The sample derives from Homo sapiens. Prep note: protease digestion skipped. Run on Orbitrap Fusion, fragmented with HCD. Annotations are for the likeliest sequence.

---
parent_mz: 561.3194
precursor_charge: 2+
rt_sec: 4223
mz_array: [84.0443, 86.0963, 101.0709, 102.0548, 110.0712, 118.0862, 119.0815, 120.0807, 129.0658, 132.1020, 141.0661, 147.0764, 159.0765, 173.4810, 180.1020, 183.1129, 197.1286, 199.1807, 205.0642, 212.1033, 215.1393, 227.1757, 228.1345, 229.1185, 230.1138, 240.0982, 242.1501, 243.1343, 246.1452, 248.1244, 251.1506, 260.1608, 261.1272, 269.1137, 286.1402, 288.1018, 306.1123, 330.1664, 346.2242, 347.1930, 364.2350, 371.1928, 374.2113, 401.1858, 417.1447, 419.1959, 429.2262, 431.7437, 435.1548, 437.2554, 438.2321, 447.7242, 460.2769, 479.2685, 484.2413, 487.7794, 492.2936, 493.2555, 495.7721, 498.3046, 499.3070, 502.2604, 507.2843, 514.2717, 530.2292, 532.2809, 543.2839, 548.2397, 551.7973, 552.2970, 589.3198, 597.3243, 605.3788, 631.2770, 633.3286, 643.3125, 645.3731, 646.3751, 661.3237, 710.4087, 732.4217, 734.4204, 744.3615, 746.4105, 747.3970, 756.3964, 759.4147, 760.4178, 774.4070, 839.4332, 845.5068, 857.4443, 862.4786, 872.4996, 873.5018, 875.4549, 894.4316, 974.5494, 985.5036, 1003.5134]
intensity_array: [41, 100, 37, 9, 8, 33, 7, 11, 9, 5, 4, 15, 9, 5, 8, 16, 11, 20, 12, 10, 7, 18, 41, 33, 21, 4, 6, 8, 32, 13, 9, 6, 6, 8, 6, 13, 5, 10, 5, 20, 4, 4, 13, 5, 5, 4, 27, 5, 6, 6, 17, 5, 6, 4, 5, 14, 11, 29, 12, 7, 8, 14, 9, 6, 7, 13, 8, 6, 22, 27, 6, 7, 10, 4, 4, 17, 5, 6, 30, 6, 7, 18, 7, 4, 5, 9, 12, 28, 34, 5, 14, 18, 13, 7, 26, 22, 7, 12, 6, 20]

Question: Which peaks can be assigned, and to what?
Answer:
mz,ion
132.1020,y1 +L
260.1608,y2 +Q
251.1506,b2 +HL
364.2350,b3 +L
492.2936,b4 +Q
605.3788,b5 +L
734.4204,b6 +E
862.4786,b7 +Q
431.7437,b7^2
495.7721,b8^2 +Q
242.1501,y2-H2O
243.1343,y2-NH3
371.1928,y3-NH3
346.2242,b3-H2O
84.0443,E-H2O immonium
86.0963,L/I immonium
101.0709,Q immonium
102.0548,E immonium
110.0712,H immonium

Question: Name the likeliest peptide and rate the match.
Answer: HLLQLEQQL [secure, 99%]

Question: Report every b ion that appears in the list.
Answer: b2, b3, b4, b5, b6, b7 and b8.

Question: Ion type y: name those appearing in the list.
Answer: y1 and y2.

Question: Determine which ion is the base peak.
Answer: Peak m/z 86.0963 -> L/I immonium: the immonium ion of leucine or isoleucine.

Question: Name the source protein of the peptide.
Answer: RAD50-interacting protein 1 (RINT1, Q6NUQ1), residues 658 to 666.